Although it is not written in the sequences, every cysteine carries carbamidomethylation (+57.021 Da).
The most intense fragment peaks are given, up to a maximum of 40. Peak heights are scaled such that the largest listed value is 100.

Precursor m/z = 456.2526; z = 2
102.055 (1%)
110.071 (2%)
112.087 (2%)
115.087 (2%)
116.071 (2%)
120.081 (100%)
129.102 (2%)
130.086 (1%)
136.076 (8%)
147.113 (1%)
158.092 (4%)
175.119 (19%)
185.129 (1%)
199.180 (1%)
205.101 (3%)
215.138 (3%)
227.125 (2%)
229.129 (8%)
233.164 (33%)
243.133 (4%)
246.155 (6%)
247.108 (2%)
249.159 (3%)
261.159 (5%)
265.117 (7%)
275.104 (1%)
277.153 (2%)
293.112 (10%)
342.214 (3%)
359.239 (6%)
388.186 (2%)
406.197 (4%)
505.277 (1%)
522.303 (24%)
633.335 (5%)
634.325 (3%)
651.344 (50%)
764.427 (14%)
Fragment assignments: 175.119: y1; 246.155: y2; 359.239: y3; 522.303: y4; 651.344: y5; 764.427: y6; 261.159: b2; 158.092: y1-NH3; 229.129: y2-NH3; 342.214: y3-NH3; 505.277: y4-NH3; 633.335: y5-H2O; 233.164: a2; 185.129: int. IA; 215.138: int. LE-CO; 243.133: int. LE; 249.159: int. YI-CO; 265.117: int. EY-CO; 275.104: int. EY-H2O; 277.153: int. YI; 293.112: int. EY; 388.186: int. LEY-H2O; 406.197: int. LEY; 102.055: Imm-E; 112.087: Imm-R-NH3; 120.081: Imm-F; 136.076: Imm-Y
Shortlist:
1. FLEYIAR, high
Modified residues: none
Molecular formula: C44H66N10O11
Calculated mass: 910.4913 Da
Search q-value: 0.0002
Protein: Transposase (putative) YhgA-like domain-containing protein (HMPREF9195_00095, A0AA87NSU3)
Protein positions: 88-94
Measured neutral mass: 910.491 Da

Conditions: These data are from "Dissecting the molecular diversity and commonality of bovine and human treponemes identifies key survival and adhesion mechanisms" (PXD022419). Proteins were digested with trypsin. For these measurements the instrument was Q Exactive.